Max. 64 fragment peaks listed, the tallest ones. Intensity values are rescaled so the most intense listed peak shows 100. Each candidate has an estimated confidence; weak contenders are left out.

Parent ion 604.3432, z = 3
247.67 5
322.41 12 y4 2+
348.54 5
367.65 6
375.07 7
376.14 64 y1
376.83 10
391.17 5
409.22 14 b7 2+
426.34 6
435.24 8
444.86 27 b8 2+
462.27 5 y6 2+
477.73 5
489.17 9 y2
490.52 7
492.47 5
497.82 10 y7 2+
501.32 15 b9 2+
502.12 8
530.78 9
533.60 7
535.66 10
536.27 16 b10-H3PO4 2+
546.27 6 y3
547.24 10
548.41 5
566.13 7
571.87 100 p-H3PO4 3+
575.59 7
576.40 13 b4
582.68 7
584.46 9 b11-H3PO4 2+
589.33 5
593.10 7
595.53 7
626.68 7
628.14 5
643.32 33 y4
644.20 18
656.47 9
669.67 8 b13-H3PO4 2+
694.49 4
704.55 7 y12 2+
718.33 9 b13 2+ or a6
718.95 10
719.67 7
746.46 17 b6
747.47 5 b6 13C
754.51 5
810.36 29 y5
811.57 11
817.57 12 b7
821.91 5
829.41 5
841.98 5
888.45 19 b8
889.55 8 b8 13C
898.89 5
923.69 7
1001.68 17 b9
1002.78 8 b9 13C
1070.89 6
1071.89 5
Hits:
  (tmt)-SSTAAVAAIS(ph)PGIK(tmt) (99%)
PTMs: a TMT 6/10/11-plex tag on the N-terminus, phosphorylation on S10 and a TMT 6/10/11-plex tag on K14 | Theoretical neutral mass: 1810.0007 Da | Share of listed intensity explained: 64% | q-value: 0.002 | Residues the ladder does not order: S1-S2, T3-A4, A5-V6

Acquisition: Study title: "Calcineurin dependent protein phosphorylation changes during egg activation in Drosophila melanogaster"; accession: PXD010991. The sample material stems from Drosophila melanogaster. Conditions of this sample: material: mature oocytes and activated unfertilized eggs (mixed in TMT set); extract: global proteome (high-pH reversed-phase fractions combined); mixed conditions: control and calcineurin-perturbed germline, oocyte and activated egg. Proteolytic enzyme: trypsin. MS used: Orbitrap Fusion. Fragment tolerance: 0.5 m/z.